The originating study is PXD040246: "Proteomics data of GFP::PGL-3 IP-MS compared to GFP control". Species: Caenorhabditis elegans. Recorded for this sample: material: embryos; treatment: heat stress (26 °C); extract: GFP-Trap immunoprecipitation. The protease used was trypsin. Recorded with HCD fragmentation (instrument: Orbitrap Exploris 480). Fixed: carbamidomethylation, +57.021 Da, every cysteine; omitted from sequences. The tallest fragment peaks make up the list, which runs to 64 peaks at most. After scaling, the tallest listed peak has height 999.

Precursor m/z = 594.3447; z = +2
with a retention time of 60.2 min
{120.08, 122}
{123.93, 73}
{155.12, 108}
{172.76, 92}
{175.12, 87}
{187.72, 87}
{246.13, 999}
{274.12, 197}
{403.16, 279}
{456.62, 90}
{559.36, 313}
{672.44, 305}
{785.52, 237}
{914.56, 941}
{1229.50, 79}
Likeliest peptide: CIELLSALIR, probability 99%
PTMs: only the fixed ones | Elemental formula: C52H94N14O15S | Precursor mass error: +0.4 ppm | Bond coverage: 5 of 9 | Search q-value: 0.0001 | Residues whose order the peaks leave open: C1-I2, S6-I9
Labelled peaks:
{120.08, 122} <?>
{123.93, 73} <?>
{155.12, 108} <?>
{172.76, 92} <?>
{175.12, 87} <y1>
{187.72, 87} <?>
{246.13, 999} <a2>
{274.12, 197} <b2>
{403.16, 279} <b3>
{456.62, 90} <?>
{559.36, 313} <y5>
{672.44, 305} <y6>
{785.52, 237} <y7>
{914.56, 941} <y8>
{1229.50, 79} <?>